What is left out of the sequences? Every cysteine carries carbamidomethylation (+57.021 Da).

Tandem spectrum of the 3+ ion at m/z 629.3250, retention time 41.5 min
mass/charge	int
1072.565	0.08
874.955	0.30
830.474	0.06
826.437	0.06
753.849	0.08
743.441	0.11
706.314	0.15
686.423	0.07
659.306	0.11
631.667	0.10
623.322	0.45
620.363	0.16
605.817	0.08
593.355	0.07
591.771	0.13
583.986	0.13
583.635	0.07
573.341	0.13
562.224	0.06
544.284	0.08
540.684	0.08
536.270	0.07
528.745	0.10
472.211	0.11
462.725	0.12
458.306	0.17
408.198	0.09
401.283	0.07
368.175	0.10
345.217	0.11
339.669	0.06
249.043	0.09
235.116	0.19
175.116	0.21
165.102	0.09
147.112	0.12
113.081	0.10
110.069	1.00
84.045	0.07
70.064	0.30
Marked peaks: imm P = 70.064, imm E-H2O = 84.045, imm H = 110.069, y1+ = 175.116, b2+ = 235.116, y4+ = 458.306, b9-H2O++ = 462.725, b10++ = 528.745, y5+ = 573.341, y17+++ = 583.635, b12-H2O++ = 591.771, parent-H2O+++ = 623.322, b6-H2O+ = 659.306, y6+ = 686.423, b14-NH3++ = 706.314, y7+ = 743.441, y16++ = 826.437, y8+ = 830.474, y17++ = 874.955, y11+ = 1072.565
Potential peptides: {"HPEELAHGANSGLDIAVR": 0.99}
Theoretical neutral mass: 1884.9442 Da
Explained intensity: 67%
Bonds covered: 9 of 17
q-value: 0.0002

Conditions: Derived from Morus alba. Sample details: material: suspension culture cells; extract: total protein, phenol extraction, tryptic digest; time: 72 h. Cleaved with trypsin. The peptide ions were fragmented by CID; the mass spectrometer was 6550 iFunnel Q-TOF LC/MS.